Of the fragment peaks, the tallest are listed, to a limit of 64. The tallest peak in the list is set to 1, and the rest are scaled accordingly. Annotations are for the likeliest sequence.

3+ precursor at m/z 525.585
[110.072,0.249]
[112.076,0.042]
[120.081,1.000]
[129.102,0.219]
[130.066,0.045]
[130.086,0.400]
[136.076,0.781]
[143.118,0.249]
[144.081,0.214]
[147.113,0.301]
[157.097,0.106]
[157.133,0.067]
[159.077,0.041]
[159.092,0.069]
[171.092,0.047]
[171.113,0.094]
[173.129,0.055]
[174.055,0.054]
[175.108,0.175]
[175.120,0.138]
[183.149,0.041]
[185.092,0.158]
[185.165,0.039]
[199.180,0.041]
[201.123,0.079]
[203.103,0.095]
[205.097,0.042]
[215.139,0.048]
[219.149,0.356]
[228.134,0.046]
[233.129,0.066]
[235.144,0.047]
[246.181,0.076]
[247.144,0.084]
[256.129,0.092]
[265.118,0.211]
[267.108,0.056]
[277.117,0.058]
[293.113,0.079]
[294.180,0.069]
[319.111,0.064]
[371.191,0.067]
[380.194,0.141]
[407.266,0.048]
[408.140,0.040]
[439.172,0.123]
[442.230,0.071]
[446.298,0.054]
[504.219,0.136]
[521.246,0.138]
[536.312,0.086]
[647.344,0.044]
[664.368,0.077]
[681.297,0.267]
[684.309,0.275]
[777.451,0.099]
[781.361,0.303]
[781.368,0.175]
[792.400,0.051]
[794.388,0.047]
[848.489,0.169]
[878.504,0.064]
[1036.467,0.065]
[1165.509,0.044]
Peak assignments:
110.07 → imm(H)
136.08 → imm(Y)
159.09 → imm(W)
175.12 → y(1)
215.14 → a(2)
380.19 → b(3)
439.17 → int HWD
504.22 → y(3)-NH3
521.25 → y(3)
681.30 → b(5)
684.31 → y(4)
781.36 → y(5)
794.39 → b(6)
Top candidate: LEHWDIPYW(diox)QR (confidence 0.90)
Mods: dioxidation on W9; Chemical formula: C74H99N19O20; Backbone bonds with an ion: 6 of 10; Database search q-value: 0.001; Measured neutral mass: 1573.733 Da

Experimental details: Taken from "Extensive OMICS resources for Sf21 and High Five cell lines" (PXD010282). Species in the dataset: Spodoptera frugiperda and Trichoplusia ni. Sample conditions: strain: Sf21; material: cells; extract: tryptic peptides, high pH reversed-phase prefractionated; method: MaxQuant Andromeda peak list, HCD FTMS. The protein sample was treated with trypsin for digestion. The software merged each recognised isotope cluster into one peak at charge 1.